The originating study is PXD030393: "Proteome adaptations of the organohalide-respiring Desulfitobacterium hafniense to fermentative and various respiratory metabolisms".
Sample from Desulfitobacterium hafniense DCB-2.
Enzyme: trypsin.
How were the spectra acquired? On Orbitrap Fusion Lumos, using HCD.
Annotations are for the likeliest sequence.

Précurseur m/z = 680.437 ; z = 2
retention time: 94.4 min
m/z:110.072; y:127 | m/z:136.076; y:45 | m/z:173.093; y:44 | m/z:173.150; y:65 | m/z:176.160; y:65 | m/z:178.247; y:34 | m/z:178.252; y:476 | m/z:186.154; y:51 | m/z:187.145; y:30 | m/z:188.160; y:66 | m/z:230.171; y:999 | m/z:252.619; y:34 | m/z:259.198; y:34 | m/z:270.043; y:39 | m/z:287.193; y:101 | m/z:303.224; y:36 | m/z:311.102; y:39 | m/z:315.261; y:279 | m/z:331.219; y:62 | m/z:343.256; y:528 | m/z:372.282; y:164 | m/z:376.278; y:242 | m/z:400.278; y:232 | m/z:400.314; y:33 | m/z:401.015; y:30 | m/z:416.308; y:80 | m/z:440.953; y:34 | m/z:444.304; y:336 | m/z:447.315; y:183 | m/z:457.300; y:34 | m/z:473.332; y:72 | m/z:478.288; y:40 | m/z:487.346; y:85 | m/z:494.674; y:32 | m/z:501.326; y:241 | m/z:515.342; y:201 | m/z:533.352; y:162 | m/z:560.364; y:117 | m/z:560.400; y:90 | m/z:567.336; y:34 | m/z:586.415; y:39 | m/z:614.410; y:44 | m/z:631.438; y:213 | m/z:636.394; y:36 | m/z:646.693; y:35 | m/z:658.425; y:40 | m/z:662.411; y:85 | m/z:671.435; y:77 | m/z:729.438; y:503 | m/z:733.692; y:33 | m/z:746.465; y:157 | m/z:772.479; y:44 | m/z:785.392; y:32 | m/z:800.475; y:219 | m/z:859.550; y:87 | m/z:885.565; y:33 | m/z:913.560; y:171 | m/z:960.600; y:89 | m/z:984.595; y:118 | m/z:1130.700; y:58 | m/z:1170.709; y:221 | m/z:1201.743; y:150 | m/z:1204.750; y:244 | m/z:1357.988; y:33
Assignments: cleaved tag 230.171, a1 259.198, b1 287.193, a2 372.282, y1 376.278, b2 400.278, y2 447.315, a3 473.332, b3 501.326, y3 560.400, a4 586.415, b4 614.410, y4 631.438, prec-H2O 2+ 671.435, b5 729.438, y5 746.465, a6 772.479, b6 800.475, y6 859.550, a7 885.565, b7 913.560, y7 960.600, b8 984.595
Top candidate: (tmt)-GLTIDALAK(tmt) - 99%
PTMs: a TMT 6/10/11-plex tag on the N-terminus and a TMT 6/10/11-plex tag on K9
Monoisotopic mass: 1358.8539 Da
Explained intensity: 50%
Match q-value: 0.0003
Source protein: Peptidoglycan-binding LysM (Dhaf_2242, B8FSR2)
Protein positions: 86-94
Precursor neutral mass: 1358.859 Da
Cleavage: one end was not made by the enzyme
Stretches of unproven order: none